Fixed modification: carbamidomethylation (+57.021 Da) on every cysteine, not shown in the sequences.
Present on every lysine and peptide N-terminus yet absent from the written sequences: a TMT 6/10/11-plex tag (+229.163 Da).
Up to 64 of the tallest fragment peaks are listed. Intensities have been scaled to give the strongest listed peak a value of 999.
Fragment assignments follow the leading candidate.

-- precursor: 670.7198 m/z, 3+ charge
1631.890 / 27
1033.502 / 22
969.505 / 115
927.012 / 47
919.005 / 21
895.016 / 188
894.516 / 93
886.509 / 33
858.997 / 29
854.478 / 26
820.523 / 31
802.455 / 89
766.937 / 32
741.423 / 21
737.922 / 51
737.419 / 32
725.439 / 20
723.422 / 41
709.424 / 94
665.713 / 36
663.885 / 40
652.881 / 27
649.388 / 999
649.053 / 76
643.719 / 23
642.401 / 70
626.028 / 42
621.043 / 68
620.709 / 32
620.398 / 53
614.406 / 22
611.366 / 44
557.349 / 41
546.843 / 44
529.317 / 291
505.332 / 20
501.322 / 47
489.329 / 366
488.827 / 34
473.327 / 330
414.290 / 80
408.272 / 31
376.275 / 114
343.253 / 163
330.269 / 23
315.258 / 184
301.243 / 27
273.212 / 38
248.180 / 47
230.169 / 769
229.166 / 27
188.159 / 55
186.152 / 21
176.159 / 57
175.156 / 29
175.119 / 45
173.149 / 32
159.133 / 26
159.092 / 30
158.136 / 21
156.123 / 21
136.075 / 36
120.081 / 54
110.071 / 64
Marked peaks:
120.081 → Imm-F
230.169 → cleaved tag
315.258 → a1
343.253 → b1
376.275 → y1
414.290 → b2
473.327 → y2
489.329 → y4 2+
501.322 → a3
529.317 → b3
546.843 → y5 2+
611.366 → y6 2+
614.406 → a4
620.398 → y3
642.401 → b4
649.388 → precursor-CH4SO 3+
709.424 → y8-CH4SO 2+
725.439 → b5-CH4SO
741.423 → y8 2+
854.478 → b6-CH4SO
969.505 → b7-CH4SO
1033.502 → b7
Candidate sequences:
1) IADLM(ox)EDKFPK [almost certain]
Molecular formula: C83[13C]12H155N16[15N]3O25S | Theoretical neutral mass: 2009.1476 Da | Stretches of unproven order: none

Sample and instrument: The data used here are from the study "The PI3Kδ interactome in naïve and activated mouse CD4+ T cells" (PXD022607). The sample under study is from Mus musculus. Sample conditions: material: CD4+ T cell blasts; extract: streptavidin affinity purification; mixed: p110δ-AviTag vs control pull-down, unstimulated vs TCR-stimulated. Proteolysis: trypsin. Peptides were fragmented with HCD and the spectra were recorded on Q Exactive Plus.